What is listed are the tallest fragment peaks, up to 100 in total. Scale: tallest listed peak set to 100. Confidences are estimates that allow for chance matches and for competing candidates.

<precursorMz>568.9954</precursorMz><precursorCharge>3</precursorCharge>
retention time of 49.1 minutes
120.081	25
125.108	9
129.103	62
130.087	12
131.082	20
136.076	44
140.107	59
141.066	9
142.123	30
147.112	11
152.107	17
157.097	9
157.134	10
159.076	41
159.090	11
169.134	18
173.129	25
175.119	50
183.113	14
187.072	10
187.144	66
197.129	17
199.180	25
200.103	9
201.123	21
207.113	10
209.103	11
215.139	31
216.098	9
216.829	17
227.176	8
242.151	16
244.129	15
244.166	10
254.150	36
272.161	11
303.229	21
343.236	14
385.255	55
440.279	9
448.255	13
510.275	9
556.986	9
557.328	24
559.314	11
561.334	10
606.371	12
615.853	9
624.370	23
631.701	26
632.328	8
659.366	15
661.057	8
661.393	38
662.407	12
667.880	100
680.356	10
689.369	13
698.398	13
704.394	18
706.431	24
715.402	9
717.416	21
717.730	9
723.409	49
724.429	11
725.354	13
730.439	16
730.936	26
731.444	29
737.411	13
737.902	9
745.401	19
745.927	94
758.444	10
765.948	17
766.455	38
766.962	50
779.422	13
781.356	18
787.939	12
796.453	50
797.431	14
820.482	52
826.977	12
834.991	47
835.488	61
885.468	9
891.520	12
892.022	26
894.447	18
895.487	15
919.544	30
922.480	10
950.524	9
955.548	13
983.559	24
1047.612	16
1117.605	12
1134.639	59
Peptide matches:
1. LTGVSISQVNHK[+56.0262]PLR (confidence 85%)
2. another sequence or form (confidence 15%)
PTMs: propionylation on K12; Chemical formula: C75H129N23O22; Theoretical neutral mass: 1703.9683 Da; Mass error: -2.3 ppm; Matched intensity: 37%; Bonds covered: 12 of 14; Protein: Flotillin-1 (FLOT1, O75955); Residues: 411-425; Residues the ladder does not order: H11-K12, P13-L14
Peak labels: 175.119 y1, 385.255 y3, 706.431 y5, 820.482 y6, 919.544 y7, 1047.612 y8, 1134.639 y9, 624.370 y10 2+, 667.880 y11 2+, 717.416 y12 2+, 745.927 y13 2+, 796.453 y14 2+, 215.139 b2, 272.161 b3, 765.948 b14 2+, 1117.605 y9-NH3, 559.314 y9-NH3 2+, 615.853 y10-NH3 2+, 659.366 y11-NH3 2+, 737.411 y13-NH3 2+, 787.939 y14-NH3 2+, 197.129 b2-H2O, 254.150 b3-H2O, 187.144 a2, 244.166 a3, 244.129 internal GVS

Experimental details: Species: Homo sapiens. Sample conditions: strain: U2OS; material: cells (histone gel bands from total extract). Protein cleavage by trypsin. How were the spectra acquired? On Q Exactive HF, using HCD.